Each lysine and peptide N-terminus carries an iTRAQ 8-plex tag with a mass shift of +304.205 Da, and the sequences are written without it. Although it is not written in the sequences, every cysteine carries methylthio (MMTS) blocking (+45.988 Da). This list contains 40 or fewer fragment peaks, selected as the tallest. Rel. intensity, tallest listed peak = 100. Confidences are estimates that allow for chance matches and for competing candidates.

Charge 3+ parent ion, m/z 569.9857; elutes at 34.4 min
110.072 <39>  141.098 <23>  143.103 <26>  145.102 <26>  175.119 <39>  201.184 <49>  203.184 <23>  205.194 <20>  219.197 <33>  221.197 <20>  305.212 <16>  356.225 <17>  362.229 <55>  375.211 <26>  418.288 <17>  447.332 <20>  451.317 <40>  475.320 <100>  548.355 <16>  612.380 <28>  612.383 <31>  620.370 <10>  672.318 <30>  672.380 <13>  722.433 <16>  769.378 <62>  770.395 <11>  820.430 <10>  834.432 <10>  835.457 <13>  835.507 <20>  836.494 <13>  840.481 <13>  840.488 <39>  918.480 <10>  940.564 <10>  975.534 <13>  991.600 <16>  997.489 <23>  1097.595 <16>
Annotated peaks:
- 175.12: y1
- 672.32: y6
- 769.38: y7
- 997.49: y9
- 362.23: b1
- 475.32: b2
- 612.38: b3
- 356.23: b4++
- 840.49: b5
- 447.33: a2
- 110.07: H immonium
- 305.21: intact tag
Rank 1: GIHVEVPPAEAER, 99%
Elemental formula: C68[13C]7H122N21[15N]O23
Mass error: +5.5 ppm
Matched intensity: 46%
Source protein: Electron transfer flavoprotein subunit beta (ETFB, P38117)
Residues: 86-98
Precursor neutral mass: 1706.935 Da
Order taken from the database: P8-E12

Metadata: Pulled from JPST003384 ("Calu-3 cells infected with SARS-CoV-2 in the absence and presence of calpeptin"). Material from Homo sapiens was analysed. Sample details: strain: Calu-3; material: cells. Protein cleavage by trypsin. MS/MS acquired on TripleTOF 5600.